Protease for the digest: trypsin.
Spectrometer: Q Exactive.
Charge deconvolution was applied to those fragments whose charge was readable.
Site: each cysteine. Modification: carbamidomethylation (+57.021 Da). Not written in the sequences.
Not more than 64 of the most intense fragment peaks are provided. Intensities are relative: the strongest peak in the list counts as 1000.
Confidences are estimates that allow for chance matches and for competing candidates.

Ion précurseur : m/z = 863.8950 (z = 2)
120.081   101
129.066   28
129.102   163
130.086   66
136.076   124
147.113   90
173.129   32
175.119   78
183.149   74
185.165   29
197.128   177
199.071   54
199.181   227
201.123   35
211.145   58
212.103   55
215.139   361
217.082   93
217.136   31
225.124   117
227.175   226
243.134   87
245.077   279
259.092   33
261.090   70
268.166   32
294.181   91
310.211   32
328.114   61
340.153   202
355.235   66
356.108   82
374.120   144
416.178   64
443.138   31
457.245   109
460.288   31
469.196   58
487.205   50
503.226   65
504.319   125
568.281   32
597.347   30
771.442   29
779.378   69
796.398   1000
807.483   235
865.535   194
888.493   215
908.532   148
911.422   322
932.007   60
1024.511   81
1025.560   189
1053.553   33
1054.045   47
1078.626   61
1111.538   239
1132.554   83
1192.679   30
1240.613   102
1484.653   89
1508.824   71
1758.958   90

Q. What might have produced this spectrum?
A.
  EIDEESLDPNQYFK (very high, 99%)

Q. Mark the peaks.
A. imm F (120.081), y1-H2O (129.102), y1-NH3 (130.086), imm Y (136.076), y1 (147.113), internal-SL-CO (173.129), internal-ES-H2O (199.071), internal-SL (201.123), internal-PN (212.103), a2 (215.139), internal-ES (217.082), b2-H2O (225.124), b2 (243.134), internal-DE (245.077), internal-EE (259.092), y2 (294.181), b3-H2O (340.153), internal-DEE-H2O (356.108), internal-DEE (374.120), y3 (457.245), b4-H2O (469.196), b4 (487.205), internal-PNQY (503.226), y4-NH3 (568.281), y6-NH3 (779.378), y6 (796.398), y7 (911.422), y8 (1024.511), y9 (1111.538), y12 (1484.653)

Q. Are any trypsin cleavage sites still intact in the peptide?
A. Zero.

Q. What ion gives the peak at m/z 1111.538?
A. The annotation at m/z 1111.538 is y9, which stands for the last 9 residues (SLDPNQYFK), charge 1+.